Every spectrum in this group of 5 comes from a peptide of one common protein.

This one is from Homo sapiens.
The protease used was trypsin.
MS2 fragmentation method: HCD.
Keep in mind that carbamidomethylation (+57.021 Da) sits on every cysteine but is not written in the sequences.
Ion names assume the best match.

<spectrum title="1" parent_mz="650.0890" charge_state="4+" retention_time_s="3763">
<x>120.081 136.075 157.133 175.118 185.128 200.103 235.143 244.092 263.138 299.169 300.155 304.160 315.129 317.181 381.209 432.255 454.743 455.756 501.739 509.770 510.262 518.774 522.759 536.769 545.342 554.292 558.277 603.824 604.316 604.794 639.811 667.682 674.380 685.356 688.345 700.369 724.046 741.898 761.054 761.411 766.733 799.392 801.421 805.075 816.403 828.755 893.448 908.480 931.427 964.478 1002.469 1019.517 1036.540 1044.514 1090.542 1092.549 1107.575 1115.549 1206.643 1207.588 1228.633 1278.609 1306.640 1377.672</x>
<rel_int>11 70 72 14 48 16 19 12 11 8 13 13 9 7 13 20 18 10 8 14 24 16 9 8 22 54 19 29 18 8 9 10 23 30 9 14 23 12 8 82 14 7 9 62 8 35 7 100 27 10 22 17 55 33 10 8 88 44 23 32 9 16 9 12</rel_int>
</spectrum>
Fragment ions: [(175.12, "y1 +R"), (304.16, "y2 +E"), (432.26, "y3 +K"), (545.34, "y4 +I"), (674.38, "y5 +E"), (761.41, "y6 +S"), (381.21, "y6^2"), (908.48, "y7 +F"), (454.74, "y7^2"), (1036.54, "y8 +Q"), (518.77, "y8^2"), (1107.58, "y9 +A"), (554.29, "y9^2"), (1206.64, "y10 +V"), (603.82, "y10^2"), (685.36, "y11^2 +Y"), (741.90, "y12^2 +I"), (700.37, "y17^3"), (724.05, "y18^3 +A"), (766.73, "y19^3 +Q"), (805.08, "y20^3 +D"), (828.76, "y21^3 +A"), (185.13, "b2 +LA"), (300.16, "b3 +D"), (1115.55, "b10"), (558.28, "b10^2"), (1228.63, "b11 +I"), (1019.52, "y8-NH3"), (509.77, "y8-H2O^2"), (510.26, "y8-NH3^2"), (1090.54, "y9-NH3"), (157.13, "a2"), (200.10, "int. QA"), (235.14, "int. YV-CO"), (244.09, "int. DQ"), (263.14, "int. YV"), (299.17, "int. QAV"), (315.13, "int. ADQ"), (120.08, "immonium F"), (136.08, "immonium Y")]
Peptide call: LADQAVRTMEIYVAQFSEIKER
Probability: 0.99

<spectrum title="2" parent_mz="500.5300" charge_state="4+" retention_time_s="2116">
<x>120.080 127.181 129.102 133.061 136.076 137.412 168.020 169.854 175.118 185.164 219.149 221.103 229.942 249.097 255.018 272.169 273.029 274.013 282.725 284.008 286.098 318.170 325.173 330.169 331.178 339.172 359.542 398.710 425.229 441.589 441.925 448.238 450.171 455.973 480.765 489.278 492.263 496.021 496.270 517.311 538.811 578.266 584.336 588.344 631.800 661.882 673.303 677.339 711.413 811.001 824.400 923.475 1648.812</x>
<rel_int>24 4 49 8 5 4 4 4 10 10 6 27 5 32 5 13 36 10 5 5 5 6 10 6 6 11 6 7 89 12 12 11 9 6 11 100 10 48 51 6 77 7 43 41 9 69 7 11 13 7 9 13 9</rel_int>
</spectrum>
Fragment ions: [(175.12, "y1 +R"), (425.23, "y8^2"), (489.28, "y9^2 +K"), (538.81, "y10^2 +V"), (359.54, "y10^3"), (588.34, "y11^2 +V"), (661.88, "y12^2 +F"), (441.59, "y12^3"), (711.41, "y13^2 +V"), (517.31, "y14^3 +K"), (584.34, "y16^3 +SN"), (249.10, "b2 +(pyro)-QH"), (450.17, "b4 +SN"), (578.27, "b5 +K"), (677.34, "b6 +V"), (339.17, "b6^2"), (824.40, "b7 +F"), (923.48, "b8 +V"), (480.77, "y9-NH3^2"), (330.17, "b6-H2O^2"), (221.10, "a2"), (496.02, "p-H2O^4"), (496.27, "p-NH3^4"), (120.08, "immonium F"), (441.93, "y12^3+i")]
Peptide call: (pyro)-QHSNKVFVVKGLSSSSRR
Probability: 0.90

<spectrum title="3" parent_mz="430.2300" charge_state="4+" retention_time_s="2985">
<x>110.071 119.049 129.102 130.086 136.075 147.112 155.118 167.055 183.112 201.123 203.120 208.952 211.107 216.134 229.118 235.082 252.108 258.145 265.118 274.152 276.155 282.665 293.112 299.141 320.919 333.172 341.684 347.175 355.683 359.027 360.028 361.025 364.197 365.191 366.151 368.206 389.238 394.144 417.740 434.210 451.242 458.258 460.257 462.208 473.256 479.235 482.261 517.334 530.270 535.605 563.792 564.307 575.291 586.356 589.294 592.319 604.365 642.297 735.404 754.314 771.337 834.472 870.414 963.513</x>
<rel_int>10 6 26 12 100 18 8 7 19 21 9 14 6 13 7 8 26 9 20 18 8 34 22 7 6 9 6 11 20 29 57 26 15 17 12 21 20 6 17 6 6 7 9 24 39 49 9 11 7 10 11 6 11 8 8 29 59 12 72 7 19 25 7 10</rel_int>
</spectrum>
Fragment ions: [(147.11, "y1 +K"), (276.16, "y2 +E"), (389.24, "y3 +L"), (517.33, "y4 +K"), (604.37, "y5 +S"), (735.40, "y6 +M"), (368.21, "y6^2"), (834.47, "y7 +V"), (417.74, "y7^2"), (963.51, "y8 +E"), (482.26, "y8^2"), (563.79, "y9^2 +Y"), (535.61, "y13^3"), (365.19, "b3 +LNH"), (479.24, "b4 +N"), (592.32, "b5 +L"), (129.10, "y1-H2O"), (130.09, "y1-NH3"), (258.15, "y2-H2O"), (586.36, "y5-H2O"), (473.26, "y8-H2O^2"), (211.11, "b2-NH3"), (462.21, "b4-NH3"), (575.29, "b5-NH3"), (451.24, "a4"), (201.12, "int. EV-CO"), (216.13, "int. SK"), (229.12, "int. EV"), (252.11, "int. NH"), (265.12, "int. YE-CO"), (293.11, "int. YE"), (347.18, "int. MSK"), (366.15, "int. NHN"), (458.26, "int. SKLE"), (460.26, "int. MSKL"), (110.07, "immonium H"), (136.08, "immonium Y")]
Peptide call: LNHNLYEVMSKLEK
Probability: 0.99

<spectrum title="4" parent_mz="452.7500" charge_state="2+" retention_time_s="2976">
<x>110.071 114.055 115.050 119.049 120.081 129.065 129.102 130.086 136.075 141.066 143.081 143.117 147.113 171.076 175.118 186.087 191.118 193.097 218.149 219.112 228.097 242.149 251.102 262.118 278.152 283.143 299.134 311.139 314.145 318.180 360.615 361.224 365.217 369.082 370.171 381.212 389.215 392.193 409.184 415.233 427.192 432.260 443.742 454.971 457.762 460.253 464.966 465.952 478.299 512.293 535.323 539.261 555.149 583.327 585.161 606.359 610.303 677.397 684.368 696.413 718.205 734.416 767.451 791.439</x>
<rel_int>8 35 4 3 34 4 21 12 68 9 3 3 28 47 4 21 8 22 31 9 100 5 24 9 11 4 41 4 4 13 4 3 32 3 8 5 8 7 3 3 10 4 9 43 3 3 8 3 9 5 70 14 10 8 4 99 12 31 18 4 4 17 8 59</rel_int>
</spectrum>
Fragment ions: [(147.11, "y1 +K"), (218.15, "y2 +A"), (365.22, "y3 +F"), (478.30, "y4 +L"), (535.32, "y5 +G"), (606.36, "y6 +A"), (677.40, "y7 +A"), (734.42, "y8 +G"), (791.44, "y9 +G"), (114.06, "b1 +(ac)-A"), (171.08, "b2 +G"), (228.10, "b3 +G"), (299.13, "b4 +A"), (370.17, "b5 +A"), (427.19, "b6 +G"), (129.10, "y1-H2O"), (130.09, "y1-NH3"), (409.18, "b6-H2O"), (143.08, "a2"), (443.74, "p-H2O^2"), (115.05, "int. GG"), (129.07, "int. GA"), (186.09, "int. GGA"), (191.12, "int. FA-CO"), (219.11, "int. FA"), (242.15, "int. AGL"), (318.18, "int. GLF"), (389.22, "int. AGLF"), (120.08, "immonium F")]
Peptide call: (ac)-AGGAAGLFAK
Probability: 0.90

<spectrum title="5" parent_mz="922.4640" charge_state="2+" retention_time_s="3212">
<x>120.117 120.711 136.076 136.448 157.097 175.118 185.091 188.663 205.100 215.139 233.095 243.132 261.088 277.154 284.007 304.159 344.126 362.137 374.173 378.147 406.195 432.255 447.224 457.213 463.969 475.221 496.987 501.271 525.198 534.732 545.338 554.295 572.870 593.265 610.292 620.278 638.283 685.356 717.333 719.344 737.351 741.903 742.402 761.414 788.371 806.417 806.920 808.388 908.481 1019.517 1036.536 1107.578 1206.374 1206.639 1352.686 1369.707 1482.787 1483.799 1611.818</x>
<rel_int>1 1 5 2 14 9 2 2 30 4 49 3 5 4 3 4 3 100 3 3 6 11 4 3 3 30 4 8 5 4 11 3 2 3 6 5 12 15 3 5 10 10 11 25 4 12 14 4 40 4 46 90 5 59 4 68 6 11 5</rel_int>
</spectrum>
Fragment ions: [(175.12, "y1 +R"), (304.16, "y2 +E"), (432.26, "y3 +K"), (545.34, "y4 +I"), (761.41, "y6 +SE"), (908.48, "y7 +F"), (1036.54, "y8 +Q"), (1107.58, "y9 +A"), (554.30, "y9^2"), (1206.64, "y10 +V"), (1369.71, "y11 +Y"), (685.36, "y11^2"), (1482.79, "y12 +I"), (741.90, "y12^2"), (1611.82, "y13 +E"), (806.42, "y13^2"), (233.10, "b2 +TM"), (362.14, "b3 +E"), (475.22, "b4 +I"), (638.28, "b5 +Y"), (737.35, "b6 +V"), (808.39, "b7 +A"), (1019.52, "y8-NH3"), (1352.69, "y11-NH3"), (344.13, "b3-H2O"), (457.21, "b4-H2O"), (620.28, "b5-H2O"), (719.34, "b6-H2O"), (205.10, "a2"), (447.22, "a4"), (610.29, "a5"), (215.14, "int. EI-CO"), (243.13, "int. EI"), (261.09, "int. ME"), (277.15, "int. IY"), (374.17, "int. MEI"), (406.20, "int. EIY"), (136.08, "immonium Y"), (742.40, "y12^2+i"), (806.92, "y13^2+i")]
Peptide call: TMEIYVAQFSEIKER
Probability: 0.99

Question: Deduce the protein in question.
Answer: Bridging integrator 2 (BIN2, Q9UBW5).

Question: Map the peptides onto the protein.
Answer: AGGAAGLFAK (6-15), LADQAVRTMEIYVAQFSEIKER (117-138), TMEIYVAQFSEIKER (124-138), LNHNLYEVMSKLEK (227-240), QHSNKVFVVKGLSSSSRR (241-258).

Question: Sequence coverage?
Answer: The peptides cover 64 of the 565 residues, i.e. 11%.